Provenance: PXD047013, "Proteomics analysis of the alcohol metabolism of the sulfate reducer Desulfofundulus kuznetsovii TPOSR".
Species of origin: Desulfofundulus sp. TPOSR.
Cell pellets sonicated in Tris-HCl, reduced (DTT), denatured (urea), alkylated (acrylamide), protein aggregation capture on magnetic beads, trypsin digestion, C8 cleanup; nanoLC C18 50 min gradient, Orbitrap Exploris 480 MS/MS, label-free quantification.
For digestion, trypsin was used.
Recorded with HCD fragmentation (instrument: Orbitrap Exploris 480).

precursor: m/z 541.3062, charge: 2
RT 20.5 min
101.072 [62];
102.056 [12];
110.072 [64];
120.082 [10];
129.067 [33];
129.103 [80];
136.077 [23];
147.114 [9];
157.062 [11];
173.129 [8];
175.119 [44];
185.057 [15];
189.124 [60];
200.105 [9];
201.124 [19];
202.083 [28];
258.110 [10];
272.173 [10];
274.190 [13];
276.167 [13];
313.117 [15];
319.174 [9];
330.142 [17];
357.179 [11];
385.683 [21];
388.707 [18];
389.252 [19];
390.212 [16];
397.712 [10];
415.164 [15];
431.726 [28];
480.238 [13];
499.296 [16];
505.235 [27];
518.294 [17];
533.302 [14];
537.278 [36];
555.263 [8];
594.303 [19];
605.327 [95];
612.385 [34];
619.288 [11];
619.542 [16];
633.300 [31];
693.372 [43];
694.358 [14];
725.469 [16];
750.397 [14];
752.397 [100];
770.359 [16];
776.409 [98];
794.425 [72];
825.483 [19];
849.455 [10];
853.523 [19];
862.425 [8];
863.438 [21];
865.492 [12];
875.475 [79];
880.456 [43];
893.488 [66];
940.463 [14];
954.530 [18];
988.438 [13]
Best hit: AGATHVGVTVIG
Probability: 0.99
Other candidates: none close
Formula: C47H80N14O15
Precursor mass error: +4.7 ppm
Intensity explained: 39%
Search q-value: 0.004
From protein: Homocitrate synthase NifV (SAMN02745219_02409, A0A1M6IT90)
Residues the ladder does not order: A1-G2, T4-V6, I11-G12
Assigned peaks:
* 101.072 = a2+
* 110.072 = immonium H
* 129.067 = b2+
* 189.124 = y2+
* 200.105 = b3+
* 388.707 = b9-H2O++
* 397.712 = b9++
* 537.278 = b6+
* 594.303 = b7+
* 693.372 = b8+
* 776.409 = b9-H2O+
* 794.425 = b9+
* 865.492 = a10+
* 875.475 = b10-H2O+
* 893.488 = b10+